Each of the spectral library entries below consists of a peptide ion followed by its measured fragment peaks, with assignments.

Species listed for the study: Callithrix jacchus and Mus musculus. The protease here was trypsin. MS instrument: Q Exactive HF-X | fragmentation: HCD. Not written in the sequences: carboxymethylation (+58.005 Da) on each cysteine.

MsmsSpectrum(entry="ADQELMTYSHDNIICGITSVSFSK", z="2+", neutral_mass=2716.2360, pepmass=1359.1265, data=[
    (204.086, 14),
    (216.134, 7, "y2-H2O"),
    (234.144, 33, "y2"),
    (244.092, 7, "int(DQ)"),
    (258.108, 12, "int(QE)"),
    (315.129, 12, "b3"),
    (371.192, 10, "int(QEL)"),
    (373.134, 7, "int(DQE)"),
    (381.212, 28, "y3"),
    (444.171, 32, "b4"),
    (468.244, 100, "y4"),
    (486.220, 9, "int(DQEL)"),
    (529.263, 10, "a5"),
    (539.247, 8, "b5-H2O"),
    (557.255, 30, "b5"),
    (567.319, 18, "y5"),
    (654.344, 39, "y6"),
    (688.294, 14, "b6"),
    (755.392, 61, "y7"),
    (771.333, 13, "b7-H2O"),
    (789.338, 11, "b7"),
    (803.352, 8),
    (868.480, 7, "y8"),
    (925.513, 26),
    (934.397, 14, "b8-H2O"),
    (952.406, 6, "b8"),
    (1015.473, 7, "y18++"),
    (1086.511, 51, "y10"),
    (1088.497, 6),
    (1137.549, 6, "y20++"),
    (1158.494, 6, "b10-H2O"),
    (1176.490, 9, "b10"),
    (1199.597, 39, "y11"),
    (1257.560, 7),
    (1258.077, 8),
    (1261.687, 6),
    (1266.592, 9),
    (1291.518, 20, "b11"),
    (1312.676, 9, "y12"),
    (1341.619, 7),
    (1350.121, 15, "precursor-H2O++"),
    (1405.560, 20, "b12"),
    (1426.713, 25, "y13"),
    (1490.662, 8, "a13"),
    (1518.649, 42, "b13"),
    (1541.745, 24, "y14"),
    (1631.733, 41, "b14"),
    (1678.804, 30, "y15"),
    (1765.840, 44, "y16"),
    (1792.752, 14, "b15"),
    (1849.769, 11, "b16"),
    (1928.899, 26, "y17"),
    (1930.865, 6),
    (1962.862, 23, "b17"),
    (2029.951, 27, "y18"),
    (2031.914, 7),
    (2045.873, 6, "b18-H2O"),
    (2063.881, 6, "b18"),
    (2160.995, 12, "y19"),
    (2162.965, 6),
    (2232.017, 9),
    (2232.959, 10, "b20-NH3"),
    (2250.041, 10),
    (2250.958, 8)
])
Assignment confidence: 0.99